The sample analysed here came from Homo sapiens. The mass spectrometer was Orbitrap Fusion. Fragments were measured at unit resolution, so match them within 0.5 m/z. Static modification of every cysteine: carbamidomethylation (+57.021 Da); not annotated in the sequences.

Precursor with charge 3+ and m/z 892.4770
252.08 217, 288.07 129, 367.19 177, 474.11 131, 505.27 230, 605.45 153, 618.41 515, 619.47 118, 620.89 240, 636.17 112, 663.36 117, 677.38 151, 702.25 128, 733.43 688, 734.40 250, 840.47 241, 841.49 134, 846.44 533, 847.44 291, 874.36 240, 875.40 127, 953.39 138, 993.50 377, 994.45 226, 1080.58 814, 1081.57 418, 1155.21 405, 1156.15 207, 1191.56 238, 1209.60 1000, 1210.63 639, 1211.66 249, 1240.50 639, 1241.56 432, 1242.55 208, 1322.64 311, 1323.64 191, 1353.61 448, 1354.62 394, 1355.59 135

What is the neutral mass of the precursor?
2674.409 Da, found by subtracting 1.00728 from the m/z and multiplying the difference by 3.

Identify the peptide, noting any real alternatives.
{"K[+8.0142]TEPATGFIDGDLIESFLDISR[+10.0083]PK[+8.0142]": "99%"}

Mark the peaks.
1209.60 -> y10, 1080.58 -> y9, 733.43 -> y6, 1210.63 -> y10 M+1, 1240.50 -> b12, 846.44 -> y7, 618.41 -> y5, 1353.61 -> b13, 1241.56 -> b12 M+1, 1081.57 -> y9 M+1, 1155.21 -> y21++, 1354.62 -> b13 M+1, 993.50 -> y8, 1322.64 -> y11, 847.44 -> y7 M+1, 734.40 -> y6 M+1, 840.47 -> b8, 620.89 -> b12++, 1191.56 -> y10-H2O, 505.27 -> y4, 994.45 -> y8 M+1, 252.08 -> y2, 1323.64 -> y11 M+1, 367.19 -> b3, 605.45 -> y10++, 677.38 -> b13++, 953.39 -> b9, 841.49 -> b8 M+1, 619.47 -> y5 M+1, 636.17 -> b6

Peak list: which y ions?
y2, y4, y5, y6, y7, y8, y9, y10, y11 and y21.